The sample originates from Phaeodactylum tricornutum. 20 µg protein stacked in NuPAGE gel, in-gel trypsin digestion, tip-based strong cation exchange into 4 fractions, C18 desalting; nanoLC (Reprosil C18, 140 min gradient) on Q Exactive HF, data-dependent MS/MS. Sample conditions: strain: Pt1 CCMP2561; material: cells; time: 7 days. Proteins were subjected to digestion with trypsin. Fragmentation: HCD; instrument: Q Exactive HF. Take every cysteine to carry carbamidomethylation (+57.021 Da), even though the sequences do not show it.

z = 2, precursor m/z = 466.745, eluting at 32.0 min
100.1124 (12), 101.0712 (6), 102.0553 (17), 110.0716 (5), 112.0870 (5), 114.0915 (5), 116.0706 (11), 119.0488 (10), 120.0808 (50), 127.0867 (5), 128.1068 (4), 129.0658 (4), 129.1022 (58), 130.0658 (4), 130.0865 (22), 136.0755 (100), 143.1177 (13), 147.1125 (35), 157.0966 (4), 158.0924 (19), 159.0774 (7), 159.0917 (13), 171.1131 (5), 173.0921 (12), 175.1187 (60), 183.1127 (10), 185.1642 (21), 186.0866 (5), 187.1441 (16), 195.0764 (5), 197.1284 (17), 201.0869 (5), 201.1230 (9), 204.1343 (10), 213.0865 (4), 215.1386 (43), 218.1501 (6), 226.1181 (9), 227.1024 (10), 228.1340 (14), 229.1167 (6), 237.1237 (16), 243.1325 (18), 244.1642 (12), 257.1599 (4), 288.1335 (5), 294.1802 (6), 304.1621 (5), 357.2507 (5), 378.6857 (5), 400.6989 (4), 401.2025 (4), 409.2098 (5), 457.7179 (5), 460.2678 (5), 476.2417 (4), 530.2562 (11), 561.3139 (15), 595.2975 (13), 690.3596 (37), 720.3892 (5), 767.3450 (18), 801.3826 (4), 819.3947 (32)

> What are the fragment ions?
ion	m/z
y1	175.1187
y3	460.2678
y4	561.3139
y5	690.3596
y6	819.3947
b2	243.1325
y1-NH3	158.0924
y2-NH3	257.1599
y6-H2O	801.3826
y6-H2O++	401.2025
a2	215.1386
immonium E	102.0553
immonium R-NH3	112.0870
immonium W	159.0917

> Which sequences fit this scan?
IEETWVR [firm, 99%]

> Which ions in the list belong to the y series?
y1, y3, y4, y5 and y6.

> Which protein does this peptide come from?
Uncharacterized protein (PTTT1_LOCUS19351, A0A8J9X3B8), residues 102 to 108.